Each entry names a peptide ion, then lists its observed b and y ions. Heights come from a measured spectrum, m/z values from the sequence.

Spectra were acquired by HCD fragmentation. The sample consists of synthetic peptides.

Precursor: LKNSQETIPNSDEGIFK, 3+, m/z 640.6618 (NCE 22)
147.113[6] <y1> / 242.186[21] <b2> / 294.181[13] <y2>
350.685[4] <b6²⁺> / 356.229[2] <b3> / 398.198[2] <y7²⁺>
401.209[81] <b7²⁺> / 443.261[2] <b4> / 455.219[1] <y8²⁺>
457.751[60] <b8²⁺> / 464.287[7] <y4> / 503.746[1000] <y9²⁺>
506.277[7] <b9²⁺> / 560.288[25] <y10²⁺> / 563.299[4] <b10²⁺>
571.320[9] <b5> / 593.329[10] <y5> / 606.815[3] <b11²⁺>
610.812[1] <y11²⁺> / 664.328[1] <b12²⁺> / 675.333[2] <y12²⁺>
700.362[13] <b6> / 708.356[9] <y6> / 739.362[1] <y13²⁺>
795.388[23] <y7> / 801.410[91] <b7> / 813.902[1] <b15²⁺>
839.900[1] <y15²⁺> / 903.947[1] <y16²⁺> / 909.431[23] <y8>
914.494[178] <b8> / 1006.484[247] <y9> / 1119.568[3] <y10>
1220.616[1] <y11>

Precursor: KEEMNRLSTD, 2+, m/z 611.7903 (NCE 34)
134.045[116] <y1> / 235.092[128] <y2> / 258.145[109] <b2>
322.124[23] <y3> / 387.187[85] <b3> / 394.690[61] <b6²⁺>
451.232[32] <b7²⁺> / 494.748[78] <b8²⁺> / 545.271[108] <b9²⁺>
591.310[67] <y5> / 705.353[208] <y6> / 788.372[49] <b6>
836.393[372] <y7> / 901.456[30] <b7> / 965.436[901] <y8>
988.488[26] <b8> / 1094.478[1000] <y9>

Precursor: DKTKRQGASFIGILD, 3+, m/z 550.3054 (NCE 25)
134.045[67] <y1> / 173.092[1] <b3²⁺> / 244.129[3] <b2>
247.129[177] <y2> / 560.299[11] <b10²⁺> / 616.841[40] <b11²⁺>
645.352[416] <b12²⁺> / 701.894[1000] <b13²⁺> / 703.394[3] <y13²⁺>
758.436[161] <b14²⁺> / 764.419[3] <y7> / 1289.696[3] <b12>

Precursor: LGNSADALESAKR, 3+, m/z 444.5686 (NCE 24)
171.113[141] <b2> / 175.119[28] <y1> / 231.145[11] <y4²⁺>
285.156[34] <b3> / 295.666[11] <y5²⁺> / 303.214[11] <y2>
352.208[23] <y6²⁺> / 372.188[15] <b4> / 374.251[18] <y3>
387.727[50] <y7²⁺> / 443.225[2] <b5> / 445.241[136] <y8²⁺>
461.283[97] <y4> / 480.759[166] <y9²⁺> / 524.275[285] <y10²⁺>
558.252[10] <b6> / 581.297[442] <y11²⁺> / 590.326[146] <y5>
609.807[1000] <y12²⁺> / 629.289[16] <b7> / 703.410[72] <y6>
742.373[3] <b8> / 774.447[60] <y7> / 889.474[78] <y8>
960.511[29] <y9> / 1047.543[13] <y10>